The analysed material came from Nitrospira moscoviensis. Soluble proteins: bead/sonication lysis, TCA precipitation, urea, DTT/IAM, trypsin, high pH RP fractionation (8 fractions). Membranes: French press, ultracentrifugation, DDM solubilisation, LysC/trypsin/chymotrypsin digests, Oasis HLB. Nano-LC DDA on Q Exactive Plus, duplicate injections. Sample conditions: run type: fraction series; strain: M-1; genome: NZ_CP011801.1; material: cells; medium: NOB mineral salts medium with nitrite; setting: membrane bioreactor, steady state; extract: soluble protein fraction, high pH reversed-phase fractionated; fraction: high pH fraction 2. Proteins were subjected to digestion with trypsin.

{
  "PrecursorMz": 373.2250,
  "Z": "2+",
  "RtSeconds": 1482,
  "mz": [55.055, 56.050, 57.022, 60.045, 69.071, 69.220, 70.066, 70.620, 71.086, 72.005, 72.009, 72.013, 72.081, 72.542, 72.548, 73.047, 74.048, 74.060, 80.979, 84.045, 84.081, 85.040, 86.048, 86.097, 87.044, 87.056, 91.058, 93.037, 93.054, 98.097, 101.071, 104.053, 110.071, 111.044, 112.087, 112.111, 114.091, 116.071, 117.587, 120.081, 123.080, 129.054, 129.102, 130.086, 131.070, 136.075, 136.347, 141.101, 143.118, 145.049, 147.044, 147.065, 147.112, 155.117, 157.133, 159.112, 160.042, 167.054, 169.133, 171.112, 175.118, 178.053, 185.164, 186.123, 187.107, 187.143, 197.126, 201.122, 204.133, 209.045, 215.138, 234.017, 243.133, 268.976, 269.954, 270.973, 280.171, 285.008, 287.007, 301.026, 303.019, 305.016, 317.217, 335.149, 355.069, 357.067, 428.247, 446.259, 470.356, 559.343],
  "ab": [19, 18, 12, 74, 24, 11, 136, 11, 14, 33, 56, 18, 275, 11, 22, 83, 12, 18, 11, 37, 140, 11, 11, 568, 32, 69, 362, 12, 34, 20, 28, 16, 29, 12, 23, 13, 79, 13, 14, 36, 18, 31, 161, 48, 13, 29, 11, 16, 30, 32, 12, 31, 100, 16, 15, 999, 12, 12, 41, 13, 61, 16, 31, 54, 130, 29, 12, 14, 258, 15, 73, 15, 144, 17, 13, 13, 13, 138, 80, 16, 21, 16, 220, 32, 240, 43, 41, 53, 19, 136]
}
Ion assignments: y1 +K 147.112, y2 +G 204.133, y3 +I 317.217, y4 +E 446.259, y5 +I 559.343, b2 +SV 187.107, y1-H2O 129.102, y1-NH3 130.086, y2-H2O 186.123, y4-H2O 428.247, a1 60.045, a2 159.112, int IG-CO 143.118, int IG 171.112, int IE-CO 215.138, int IE 243.133, imm V 72.081, imm E-H2O 84.045, imm K-NH3 84.081, imm L/I 86.097
ID: SVIEIGK
ID confidence: 0.98
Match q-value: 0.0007
Protein: Bifunctional chorismate mutase/prephenate dehydratase (pheA, A0A0K2G777)
Residues: 29-35
Protein's organism: Nitrospira moscoviensis
Order taken from the database: S1-V2